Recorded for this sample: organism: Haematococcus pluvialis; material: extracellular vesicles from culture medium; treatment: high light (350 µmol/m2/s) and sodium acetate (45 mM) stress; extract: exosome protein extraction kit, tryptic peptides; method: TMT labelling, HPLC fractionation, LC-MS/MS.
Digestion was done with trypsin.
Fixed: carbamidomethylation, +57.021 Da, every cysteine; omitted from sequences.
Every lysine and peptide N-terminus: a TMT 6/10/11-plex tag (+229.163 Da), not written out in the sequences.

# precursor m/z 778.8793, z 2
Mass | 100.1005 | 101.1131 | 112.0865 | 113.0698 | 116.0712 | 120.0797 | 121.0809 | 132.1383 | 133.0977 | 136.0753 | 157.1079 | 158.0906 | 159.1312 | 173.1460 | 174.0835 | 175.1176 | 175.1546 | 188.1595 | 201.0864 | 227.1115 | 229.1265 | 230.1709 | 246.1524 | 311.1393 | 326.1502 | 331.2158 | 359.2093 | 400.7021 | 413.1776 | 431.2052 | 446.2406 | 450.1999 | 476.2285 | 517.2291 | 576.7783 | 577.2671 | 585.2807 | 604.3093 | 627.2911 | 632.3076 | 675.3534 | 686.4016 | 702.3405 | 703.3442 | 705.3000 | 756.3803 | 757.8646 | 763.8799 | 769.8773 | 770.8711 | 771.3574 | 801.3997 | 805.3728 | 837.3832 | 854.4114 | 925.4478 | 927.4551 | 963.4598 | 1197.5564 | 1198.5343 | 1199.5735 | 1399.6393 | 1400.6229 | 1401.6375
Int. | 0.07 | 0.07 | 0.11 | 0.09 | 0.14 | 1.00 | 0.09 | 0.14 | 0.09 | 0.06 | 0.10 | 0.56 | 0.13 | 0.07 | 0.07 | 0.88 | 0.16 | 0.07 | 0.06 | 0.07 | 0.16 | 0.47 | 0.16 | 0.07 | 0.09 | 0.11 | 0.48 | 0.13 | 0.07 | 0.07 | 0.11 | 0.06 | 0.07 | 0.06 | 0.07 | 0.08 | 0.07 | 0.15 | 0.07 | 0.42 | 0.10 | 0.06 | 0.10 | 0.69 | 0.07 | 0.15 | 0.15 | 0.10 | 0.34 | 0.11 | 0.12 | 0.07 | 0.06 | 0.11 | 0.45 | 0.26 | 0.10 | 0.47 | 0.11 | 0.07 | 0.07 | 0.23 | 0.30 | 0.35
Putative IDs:
1. ESGEAPYFSNAR: confident
Molecular formula: C65[13C]4H102N17[15N]O23; Calculated mass: 1555.7470 Da; Error: -1.9 ppm; Bonds covered: 8 of 11; Precursor neutral mass: 1555.744 Da
Explained peaks:
immonium R-NH3: 112.0865
immonium F: 120.0797
immonium Y: 136.0753
y1-H2O: 157.1079
y1-NH3: 158.0906
y1: 175.1176
internal EA: 201.0864
y2-NH3: 229.1265
whole tag: 230.1709
y2: 246.1524
internal YF: 311.1393
a1: 331.2158
b1: 359.2093
b2: 446.2406
y5-NH3: 577.2671
a4: 604.3093
b4: 632.3076
b5: 703.3442
precursor-H2O 2+: 769.8773
y7-NH3: 837.3832
y7: 854.4114
y8: 925.4478
b7: 963.4598
b9: 1197.5564
y11: 1198.5343